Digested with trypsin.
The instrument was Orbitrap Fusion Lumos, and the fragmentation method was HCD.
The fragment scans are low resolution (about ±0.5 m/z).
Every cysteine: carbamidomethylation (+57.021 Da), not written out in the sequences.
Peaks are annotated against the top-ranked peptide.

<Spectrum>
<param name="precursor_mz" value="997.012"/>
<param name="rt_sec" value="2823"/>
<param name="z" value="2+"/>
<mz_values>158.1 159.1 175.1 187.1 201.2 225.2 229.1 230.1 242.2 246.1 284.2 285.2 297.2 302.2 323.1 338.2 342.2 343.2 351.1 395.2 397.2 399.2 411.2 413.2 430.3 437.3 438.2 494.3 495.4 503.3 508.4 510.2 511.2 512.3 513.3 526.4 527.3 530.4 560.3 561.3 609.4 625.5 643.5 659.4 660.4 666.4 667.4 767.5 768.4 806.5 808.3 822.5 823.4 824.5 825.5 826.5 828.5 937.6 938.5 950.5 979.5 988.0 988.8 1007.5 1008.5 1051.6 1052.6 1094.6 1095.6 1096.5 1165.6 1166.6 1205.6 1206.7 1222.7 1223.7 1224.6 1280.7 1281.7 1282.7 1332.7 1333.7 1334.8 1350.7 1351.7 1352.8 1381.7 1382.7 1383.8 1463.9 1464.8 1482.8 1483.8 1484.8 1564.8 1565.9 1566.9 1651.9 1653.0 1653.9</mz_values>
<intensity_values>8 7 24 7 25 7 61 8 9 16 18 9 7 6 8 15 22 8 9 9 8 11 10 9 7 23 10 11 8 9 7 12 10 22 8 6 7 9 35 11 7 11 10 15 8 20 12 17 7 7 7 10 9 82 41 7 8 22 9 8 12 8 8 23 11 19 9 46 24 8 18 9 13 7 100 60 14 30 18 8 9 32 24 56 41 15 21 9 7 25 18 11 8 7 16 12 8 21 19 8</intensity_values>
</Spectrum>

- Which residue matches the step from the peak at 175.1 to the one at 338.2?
  Here the gap is 163.1, a match for tyrosine (Y) with its residue mass of 163.1.

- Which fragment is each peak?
  175.1 [y1 +R]; 338.2 [y2 +Y]; 437.3 [y3 +V]; 609.4 [y5 +GD]; 666.4 [y6 +G]; 767.5 [y7 +T]; 824.5 [y8 +G]; 937.6 [y9 +I]; 1051.6 [y10 +N]; 526.4 [y10²⁺]; 1165.6 [y11 +N]; 1222.7 [y12 +G]; 1350.7 [y13 +Q]; 1463.9 [y14 +L]; 1564.8 [y15 +T]; 1651.9 [y16 +S]; 229.1 [b2 +VE]; 342.2 [b3 +I]; 530.4 [b5 +ST]; 643.5 [b6 +L]; 828.5 [b8 +QG]; 158.1 [y1-NH3]; 806.5 [y8-H2O]; 1205.6 [y12-NH3]; 1332.7 [y13-H2O]; 1333.7 [y13-NH3]; 411.2 [b4-H2O]; 512.3 [b5-H2O]; 625.5 [b6-H2O]; 201.2 [a2]; 988.0 [precursor-H2O²⁺]; 768.4 [y7 M+1]; 825.5 [y8 M+1]; 938.5 [y9 M+1]; 1052.6 [y10 M+1]; 1166.6 [y11 M+1]; 1206.7 [y12-NH3 M+1]; 1223.7 [y12 M+1]; 1334.8 [y13-NH3 M+1]; 1351.7 [y13 M+1]; 1464.8 [y14 M+1]; 1565.9 [y15 M+1]; 1653.0 [y16 M+1]

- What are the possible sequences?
  VEISTLQGNNIGTGGDVYR, probability 0.99

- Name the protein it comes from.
  C2 domain-containing protein (Tb04.29M18.770, Q583I5), residues 259 to 277.